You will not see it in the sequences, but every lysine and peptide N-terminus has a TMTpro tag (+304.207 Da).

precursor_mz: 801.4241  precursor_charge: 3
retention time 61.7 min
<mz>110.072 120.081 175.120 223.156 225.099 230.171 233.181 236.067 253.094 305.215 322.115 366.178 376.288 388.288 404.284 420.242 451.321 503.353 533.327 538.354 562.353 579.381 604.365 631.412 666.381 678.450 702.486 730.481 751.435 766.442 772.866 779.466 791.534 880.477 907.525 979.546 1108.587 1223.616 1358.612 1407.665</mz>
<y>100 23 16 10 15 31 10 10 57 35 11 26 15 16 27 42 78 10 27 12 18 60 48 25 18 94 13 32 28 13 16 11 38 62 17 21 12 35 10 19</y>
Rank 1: VDFLQLM[Oxidation]MNSHNNSK
Estimated confidence: 0.50
Other possibilities: VDFLQLMM[Oxidation]NSHNNSK (confidence 0.45)
Assigned peaks (best match): 110.072 imm H; 120.081 imm F; 305.215 cleaved tag; 376.288 a1; 404.284 b1; 451.321 y1; 538.354 y2; 666.381 b3; 766.442 y4; 779.466 b4; 907.525 b5

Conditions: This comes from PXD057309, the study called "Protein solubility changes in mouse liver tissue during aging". organism=Mus musculus. Liver fractions run on short gels, in-gel trypsin digestion, TMT 18-plex labelling, pooled, basic pH reverse-phase offline fractionation, nano C18 acidic LC-MS/MS (90 min) in data-dependent HCD mode. Protein cleavage by trypsin. The peptide ions were fragmented by HCD; the mass spectrometer was Orbitrap Exploris 480.